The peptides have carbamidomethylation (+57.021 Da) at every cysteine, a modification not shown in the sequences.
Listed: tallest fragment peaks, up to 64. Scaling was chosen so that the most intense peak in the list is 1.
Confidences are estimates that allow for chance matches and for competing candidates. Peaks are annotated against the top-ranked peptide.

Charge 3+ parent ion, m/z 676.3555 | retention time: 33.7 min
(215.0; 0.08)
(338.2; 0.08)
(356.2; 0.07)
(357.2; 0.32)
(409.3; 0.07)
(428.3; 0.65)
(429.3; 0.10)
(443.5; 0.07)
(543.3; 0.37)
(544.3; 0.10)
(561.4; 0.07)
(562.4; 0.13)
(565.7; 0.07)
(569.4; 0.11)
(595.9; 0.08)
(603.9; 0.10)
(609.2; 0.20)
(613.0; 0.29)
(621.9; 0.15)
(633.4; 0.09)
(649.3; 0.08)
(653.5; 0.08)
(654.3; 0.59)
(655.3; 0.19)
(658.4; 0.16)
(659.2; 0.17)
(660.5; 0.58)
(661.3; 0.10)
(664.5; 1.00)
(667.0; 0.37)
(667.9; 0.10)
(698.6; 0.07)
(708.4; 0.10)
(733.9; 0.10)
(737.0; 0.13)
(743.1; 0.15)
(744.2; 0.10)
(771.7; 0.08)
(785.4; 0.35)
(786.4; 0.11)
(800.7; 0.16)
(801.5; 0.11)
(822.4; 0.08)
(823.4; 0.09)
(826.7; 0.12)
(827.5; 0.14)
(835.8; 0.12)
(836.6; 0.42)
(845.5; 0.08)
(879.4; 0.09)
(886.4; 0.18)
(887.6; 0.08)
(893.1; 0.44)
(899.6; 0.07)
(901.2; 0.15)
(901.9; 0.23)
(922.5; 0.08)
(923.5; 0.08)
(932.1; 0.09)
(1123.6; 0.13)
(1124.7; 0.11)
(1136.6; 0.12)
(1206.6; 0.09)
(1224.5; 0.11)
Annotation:
215.0  a2
338.2  b3-H2O
356.2  b3
357.2  y3
409.3  b4-H2O
428.3  y4
429.3  y4 iso1
543.3  y5
544.3  y5 iso1
562.4  b10-H2O^2
565.7  y10^2
595.9  y16^3
613.0  b11-H2O^2
621.9  b11^2
633.4  y17^3
654.3  y6-H2O
733.9  b13-H2O^2
737.0  y13^2
743.1  b13^2
785.4  y7
786.4  y7 iso1
800.7  b14^2 or y14^2
835.8  b15^2
836.6  y15^2
879.4  b8-H2O
886.4  y8
887.6  y8 iso1
893.1  y16^2
932.1  b17-H2O^2
Proposed sequence: EIIAQDKVDETLEDAPLK [very strong, 99%]
PTMs: none | Molecular formula: C88H147N21O33 | Explained intensity: 51% | Cleavages seen: 10 of 17 | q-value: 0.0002 | Residues whose order the peaks leave open: A4-Q5, D6-V8, D9-E10, L12-E13, P16-K18

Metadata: Sample organism: Rattus norvegicus. Conditions of this sample: strain: Brown Norway; material: retina. Proteins were cut into peptides with trypsin. Acquisition was done on LTQ Orbitrap Velos. Fragment m/z values are accurate only to about 0.5.